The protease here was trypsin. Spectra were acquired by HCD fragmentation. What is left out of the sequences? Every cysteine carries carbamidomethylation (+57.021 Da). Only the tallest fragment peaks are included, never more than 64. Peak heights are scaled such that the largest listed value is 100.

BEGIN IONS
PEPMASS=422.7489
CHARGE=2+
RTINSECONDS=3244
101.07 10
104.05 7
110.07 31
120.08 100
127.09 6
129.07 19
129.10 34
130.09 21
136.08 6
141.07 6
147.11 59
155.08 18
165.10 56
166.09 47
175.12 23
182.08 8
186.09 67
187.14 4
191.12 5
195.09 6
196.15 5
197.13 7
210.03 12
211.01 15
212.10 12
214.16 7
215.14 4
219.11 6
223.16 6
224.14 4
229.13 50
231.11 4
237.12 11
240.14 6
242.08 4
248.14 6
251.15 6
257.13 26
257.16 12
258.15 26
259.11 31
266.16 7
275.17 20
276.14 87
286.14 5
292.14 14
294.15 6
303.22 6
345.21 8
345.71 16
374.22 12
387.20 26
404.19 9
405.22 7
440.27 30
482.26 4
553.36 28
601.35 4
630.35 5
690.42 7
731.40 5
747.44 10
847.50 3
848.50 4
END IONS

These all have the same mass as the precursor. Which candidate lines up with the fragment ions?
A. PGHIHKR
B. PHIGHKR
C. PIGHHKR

Answer: A
The b and y ion matches total 10 for A, 5 for B and 5 for C.

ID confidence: 0.99
Identified fragments: imm(H) 110.07, y3 440.27, y4 553.36, y1 175.12, b2 155.08, y5(2+) 345.71, b3 292.14, y6(2+) 374.22, y6 747.44, y5 690.42, a2 127.09, y2 303.22